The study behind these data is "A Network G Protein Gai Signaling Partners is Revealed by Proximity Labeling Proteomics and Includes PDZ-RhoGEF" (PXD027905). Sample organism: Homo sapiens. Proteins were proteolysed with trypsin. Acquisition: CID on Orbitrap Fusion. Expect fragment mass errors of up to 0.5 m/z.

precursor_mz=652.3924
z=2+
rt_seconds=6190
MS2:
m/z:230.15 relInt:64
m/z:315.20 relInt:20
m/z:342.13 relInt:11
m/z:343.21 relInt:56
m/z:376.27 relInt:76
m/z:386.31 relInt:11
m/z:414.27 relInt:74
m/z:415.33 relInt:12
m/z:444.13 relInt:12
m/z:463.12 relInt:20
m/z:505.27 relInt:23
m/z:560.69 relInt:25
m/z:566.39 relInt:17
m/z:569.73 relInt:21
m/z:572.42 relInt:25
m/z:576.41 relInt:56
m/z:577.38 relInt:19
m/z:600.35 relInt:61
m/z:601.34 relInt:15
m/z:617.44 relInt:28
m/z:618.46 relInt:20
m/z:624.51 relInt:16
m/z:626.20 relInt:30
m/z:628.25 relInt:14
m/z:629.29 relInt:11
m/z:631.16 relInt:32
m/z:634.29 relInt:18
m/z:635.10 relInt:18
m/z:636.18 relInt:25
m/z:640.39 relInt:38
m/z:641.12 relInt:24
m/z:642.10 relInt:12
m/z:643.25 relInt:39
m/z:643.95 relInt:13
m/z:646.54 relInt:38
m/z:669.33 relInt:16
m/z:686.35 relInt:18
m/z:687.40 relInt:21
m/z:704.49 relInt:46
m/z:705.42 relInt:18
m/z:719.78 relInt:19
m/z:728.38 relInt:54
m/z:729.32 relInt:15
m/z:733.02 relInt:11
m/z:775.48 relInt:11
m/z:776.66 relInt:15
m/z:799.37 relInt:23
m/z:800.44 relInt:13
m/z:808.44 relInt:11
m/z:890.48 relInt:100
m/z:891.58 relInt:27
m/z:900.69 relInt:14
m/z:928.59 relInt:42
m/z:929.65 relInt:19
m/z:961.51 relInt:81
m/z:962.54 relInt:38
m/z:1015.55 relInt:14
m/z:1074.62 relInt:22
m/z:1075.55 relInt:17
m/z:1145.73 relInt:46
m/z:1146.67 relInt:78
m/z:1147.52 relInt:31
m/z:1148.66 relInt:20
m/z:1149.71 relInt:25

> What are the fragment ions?
y_1 376.27 | y_2 505.27 | y_3 576.41 | y_4 704.49 | y_5 890.48 | y_6 961.51 | b_1 343.21 | b_2 414.27 | b_3 600.35 | b_4 728.38 | b_5 799.37 | b_6 928.59 | y_4-18 686.35 | y_4-17 687.40 | a_1 315.20 | a_2 386.31 | a_3 572.42 | precursor-18(2+) 643.25 | b_2+i 415.33 | y_3+i 577.38 | b_3+i 601.34 | y_4+i 705.42 | b_4+i 729.32 | b_5+i 800.44 | y_5+i 891.58 | b_6+i 929.65 | y_6+i 962.54

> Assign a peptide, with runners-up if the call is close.
[TMT6plex]-LAWQAEK[TMT6plex]
Confidence: 0.99